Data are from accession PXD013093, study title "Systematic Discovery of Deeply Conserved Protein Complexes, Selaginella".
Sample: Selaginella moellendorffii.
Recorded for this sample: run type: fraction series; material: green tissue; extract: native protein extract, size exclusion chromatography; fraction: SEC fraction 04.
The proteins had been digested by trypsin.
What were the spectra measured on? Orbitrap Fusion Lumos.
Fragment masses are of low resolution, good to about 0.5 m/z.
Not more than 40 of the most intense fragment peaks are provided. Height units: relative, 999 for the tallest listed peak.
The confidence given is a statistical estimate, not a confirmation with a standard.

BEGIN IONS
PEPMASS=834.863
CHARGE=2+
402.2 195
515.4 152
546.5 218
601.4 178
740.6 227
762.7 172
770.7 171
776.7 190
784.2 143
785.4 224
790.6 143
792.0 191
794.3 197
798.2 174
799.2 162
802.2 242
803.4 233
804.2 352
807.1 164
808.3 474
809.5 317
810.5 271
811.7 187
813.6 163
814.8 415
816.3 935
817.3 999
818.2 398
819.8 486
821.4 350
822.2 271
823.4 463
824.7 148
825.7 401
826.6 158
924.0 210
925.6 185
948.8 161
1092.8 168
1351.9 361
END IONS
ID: WMGSDGSENQLSETK
Match confidence: 90%
Chemical formula: C68H105N19O28S
Theoretical neutral mass: 1667.7097 Da
Bond coverage: 1 of 14
Observed mass: 1667.711 Da
Order not shown by the fragments: W1-M2, G3-K15
Matched peaks:
825.7,parent-H2O++
1351.9,y13